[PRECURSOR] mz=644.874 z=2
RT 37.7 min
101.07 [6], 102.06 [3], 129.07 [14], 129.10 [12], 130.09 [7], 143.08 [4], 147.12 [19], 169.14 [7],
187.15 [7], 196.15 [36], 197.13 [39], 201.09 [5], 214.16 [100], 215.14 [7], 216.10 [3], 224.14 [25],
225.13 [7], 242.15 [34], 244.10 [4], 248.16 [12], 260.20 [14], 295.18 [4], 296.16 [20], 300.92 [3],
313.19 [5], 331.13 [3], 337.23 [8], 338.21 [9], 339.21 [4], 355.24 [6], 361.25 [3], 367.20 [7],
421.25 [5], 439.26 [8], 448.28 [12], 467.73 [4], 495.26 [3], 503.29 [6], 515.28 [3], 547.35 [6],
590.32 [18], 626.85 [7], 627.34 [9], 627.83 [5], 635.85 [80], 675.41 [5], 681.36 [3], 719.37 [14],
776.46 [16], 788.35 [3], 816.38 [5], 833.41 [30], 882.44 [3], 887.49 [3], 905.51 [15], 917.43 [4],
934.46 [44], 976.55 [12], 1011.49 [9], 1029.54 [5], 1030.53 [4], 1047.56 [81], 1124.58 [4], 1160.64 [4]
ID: QIAAETQVSITK 90%
Mods: none
Monoisotopic mass: 1287.7034 Da
Explained intensity: 47%
Source protein: Bifunctional protein FolD (folD, A0A1D2L758)
Position in protein: 9-20
Taxon: Brochothrix thermosphacta
Neutral mass: 1287.733 Da
Order not shown by the fragments: Q1-I2
Explained peaks: a2 at 214.16; int IT-H2O at 197.13; b2 at 242.15; b2-H2O at 224.14; b3-NH3 at 296.16; y1 at 147.12; y7 at 776.46; y8 at 905.51; y1-H2O at 129.10; y9 at 976.55; y4 at 448.28; y2 at 248.16; y6 2+ at 338.21; b2-NH3 at 225.13; b4-NH3 at 367.20; y1-NH3 at 130.09; int IT-CO at 187.15; int IT at 215.14; a1 at 101.07; y5 at 547.35; int AE at 201.09; y6 at 675.41; b3 at 313.19; b3-H2O at 295.18; int AA at 143.08; y3 at 361.25; immonium E at 102.06; y8-H2O at 887.49; b5-H2O at 495.26

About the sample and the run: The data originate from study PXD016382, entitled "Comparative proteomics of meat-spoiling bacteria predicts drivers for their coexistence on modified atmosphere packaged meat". Sample conditions: material: bacterial cells; medium: meat simulation medium; time: exponential growth phase. Protein digestion was performed with trypsin. The instrument was Q Exactive HF-X, and the fragmentation method was HCD.